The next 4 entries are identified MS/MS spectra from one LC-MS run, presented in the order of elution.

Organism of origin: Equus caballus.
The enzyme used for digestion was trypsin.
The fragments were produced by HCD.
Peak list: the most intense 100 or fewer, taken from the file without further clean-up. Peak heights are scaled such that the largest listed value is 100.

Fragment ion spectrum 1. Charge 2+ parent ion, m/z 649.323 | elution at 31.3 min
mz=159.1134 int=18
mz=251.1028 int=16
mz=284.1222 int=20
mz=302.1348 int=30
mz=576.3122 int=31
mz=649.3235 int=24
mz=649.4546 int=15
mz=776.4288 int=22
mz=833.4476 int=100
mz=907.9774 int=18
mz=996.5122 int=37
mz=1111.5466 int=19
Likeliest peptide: VSDYGSLSGREK
Est. probability: 90%
Competing matches: none close
Elemental formula: C54H88N16O21 | Share of listed intensity explained: 86% | Cleavages seen: 5 of 11 | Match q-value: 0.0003
Fragment annotation: 833.4476 y8 | 996.5122 y9 | 576.3122 y5 | 302.1348 b3 | 649.3235 parent^2+ | 776.4288 y7 | 284.1222 b3-H2O | 1111.5466 y10 | 159.1134 a2

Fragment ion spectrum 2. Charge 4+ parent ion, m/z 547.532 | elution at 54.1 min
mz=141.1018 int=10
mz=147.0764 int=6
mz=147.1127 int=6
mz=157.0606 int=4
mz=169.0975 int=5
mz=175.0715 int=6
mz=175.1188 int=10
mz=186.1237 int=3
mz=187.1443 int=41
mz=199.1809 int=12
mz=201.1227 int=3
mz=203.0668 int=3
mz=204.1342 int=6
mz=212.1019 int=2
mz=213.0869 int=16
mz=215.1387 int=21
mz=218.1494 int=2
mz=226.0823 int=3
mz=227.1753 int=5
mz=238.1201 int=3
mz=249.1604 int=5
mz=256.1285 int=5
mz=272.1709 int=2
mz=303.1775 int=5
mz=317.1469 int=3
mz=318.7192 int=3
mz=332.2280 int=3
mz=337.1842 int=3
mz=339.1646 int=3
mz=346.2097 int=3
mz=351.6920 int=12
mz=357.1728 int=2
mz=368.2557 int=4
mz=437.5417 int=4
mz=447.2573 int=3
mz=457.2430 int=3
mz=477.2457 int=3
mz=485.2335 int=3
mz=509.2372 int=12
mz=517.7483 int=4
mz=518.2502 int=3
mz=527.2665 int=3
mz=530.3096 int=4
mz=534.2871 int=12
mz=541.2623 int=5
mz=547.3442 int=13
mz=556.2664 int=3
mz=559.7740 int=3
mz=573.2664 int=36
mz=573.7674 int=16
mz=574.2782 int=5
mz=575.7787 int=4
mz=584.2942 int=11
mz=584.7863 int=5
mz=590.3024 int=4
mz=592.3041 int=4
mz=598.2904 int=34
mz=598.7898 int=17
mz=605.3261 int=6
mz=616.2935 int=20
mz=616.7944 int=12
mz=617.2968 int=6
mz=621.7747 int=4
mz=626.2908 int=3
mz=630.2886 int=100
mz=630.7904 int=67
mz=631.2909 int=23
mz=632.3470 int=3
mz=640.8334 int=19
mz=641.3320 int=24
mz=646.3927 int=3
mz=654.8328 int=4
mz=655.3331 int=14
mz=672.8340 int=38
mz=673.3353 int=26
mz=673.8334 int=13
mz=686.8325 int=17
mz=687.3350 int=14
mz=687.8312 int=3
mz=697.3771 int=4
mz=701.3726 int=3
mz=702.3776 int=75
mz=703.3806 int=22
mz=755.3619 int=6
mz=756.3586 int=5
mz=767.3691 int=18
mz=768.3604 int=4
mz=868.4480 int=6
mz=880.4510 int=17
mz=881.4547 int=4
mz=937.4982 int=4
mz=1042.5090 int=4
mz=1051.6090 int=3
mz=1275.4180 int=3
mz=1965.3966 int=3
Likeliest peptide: M(ox)WRDGRGAAQNIIPASTGAAK
Est. probability: 98%
Competing matches: none close
Elemental formula: C92H151N31O29S | Share of listed intensity explained: 43% | Cleavages seen: 11 of 20 | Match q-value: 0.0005
Fragment annotation: 630.2886 b11^2+ | 702.3776 y8 | 630.7904 b11^2+ iso1 | 573.2664 b10^2+ | 631.2909 b11^2+ iso2 | 703.3806 y8 iso1 | 686.8325 b12^2+ | 573.7674 b10^2+ iso1 | 687.3350 b12^2+ iso1 | 534.2871 y6 | 351.6920 y8^2+ | 509.2372 b9^2+ | 147.1127 y1 | 605.3261 y7 | 256.1285 internal-PAS | 621.7747 b11-NH3^2+ | 346.2097 y4 | 687.8312 b12^2+ iso2 | 238.1201 internal-PAS-H2O | 485.2335 internal-PASTGA | 447.2573 y5 | 317.1469 internal-ASTG | 201.1227 y2-NH3 | 218.1494 y2

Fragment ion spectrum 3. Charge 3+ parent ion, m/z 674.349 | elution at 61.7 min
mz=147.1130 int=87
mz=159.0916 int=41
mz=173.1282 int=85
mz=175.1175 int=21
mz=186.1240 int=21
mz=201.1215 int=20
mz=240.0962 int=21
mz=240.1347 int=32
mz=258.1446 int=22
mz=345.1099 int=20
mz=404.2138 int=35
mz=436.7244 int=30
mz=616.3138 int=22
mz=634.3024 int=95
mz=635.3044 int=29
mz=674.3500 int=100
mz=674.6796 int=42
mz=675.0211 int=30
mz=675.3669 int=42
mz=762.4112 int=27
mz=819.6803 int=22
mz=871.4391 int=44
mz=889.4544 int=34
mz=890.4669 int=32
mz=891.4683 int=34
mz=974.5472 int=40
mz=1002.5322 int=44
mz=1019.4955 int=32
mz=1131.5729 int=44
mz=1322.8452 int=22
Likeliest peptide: SSWRVVSSIEQKTEGAEK
Est. probability: 90%
Competing matches: none close
Elemental formula: C86H141N25O31 | Share of listed intensity explained: 71% | Cleavages seen: 8 of 17 | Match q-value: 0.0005
Fragment annotation: 674.3500 parent^3+ | 634.3024 y6 | 147.1130 y1 | 173.1282 internal-SI-CO | 871.4391 b8-H2O | 1002.5322 b9 | 1131.5729 b10 | 674.6796 parent^3+ iso1 | 159.0916 imm. W | 404.2138 y4 | 889.4544 b8 | 1019.4955 y9 | 436.7244 y8-H2O^2+ | 635.3044 y6 iso1 | 762.4112 y7 | 258.1446 y2-H2O | 616.3138 b5 | 201.1215 internal-SI

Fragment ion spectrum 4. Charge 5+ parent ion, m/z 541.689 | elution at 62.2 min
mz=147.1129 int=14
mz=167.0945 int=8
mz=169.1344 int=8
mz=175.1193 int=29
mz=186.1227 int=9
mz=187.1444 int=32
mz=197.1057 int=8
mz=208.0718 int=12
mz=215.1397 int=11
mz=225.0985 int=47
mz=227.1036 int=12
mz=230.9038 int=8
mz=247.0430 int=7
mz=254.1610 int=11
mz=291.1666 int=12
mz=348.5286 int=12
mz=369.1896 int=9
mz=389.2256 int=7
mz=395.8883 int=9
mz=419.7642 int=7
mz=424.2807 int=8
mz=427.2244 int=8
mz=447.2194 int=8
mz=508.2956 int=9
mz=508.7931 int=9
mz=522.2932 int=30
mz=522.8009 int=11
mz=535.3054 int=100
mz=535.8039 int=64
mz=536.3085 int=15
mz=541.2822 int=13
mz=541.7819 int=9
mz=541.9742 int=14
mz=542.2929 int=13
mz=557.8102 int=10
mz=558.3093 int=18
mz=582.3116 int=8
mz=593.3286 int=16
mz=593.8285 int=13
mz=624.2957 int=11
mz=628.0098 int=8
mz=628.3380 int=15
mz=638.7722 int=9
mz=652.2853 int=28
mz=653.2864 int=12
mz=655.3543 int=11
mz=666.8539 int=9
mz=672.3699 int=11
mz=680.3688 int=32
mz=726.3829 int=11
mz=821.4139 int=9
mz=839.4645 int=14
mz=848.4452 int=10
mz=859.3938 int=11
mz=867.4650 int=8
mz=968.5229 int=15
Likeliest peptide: SHIEIIRGHAAFTSDPRPTVEVSGK
Est. probability: 90%
Competing matches: none close
Elemental formula: C118H190N36O37 | Share of listed intensity explained: 46% | Cleavages seen: 7 of 24 | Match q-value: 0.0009
Fragment annotation: 535.3054 y10^2+ | 535.8039 y10^2+ iso1 | 225.0985 b2 | 680.3688 internal-PRPTVE | 522.2932 b9^2+ | 593.3286 b11^2+ | 536.3085 y10^2+ iso2 | 147.1129 y1 | 593.8285 b11^2+ iso1 | 291.1666 y3 | 348.5286 b9^3+ | 557.8102 b10^2+ | 186.1227 y2-H2O | 369.1896 internal-DPR | 395.8883 b11^3+ | 197.1057 a2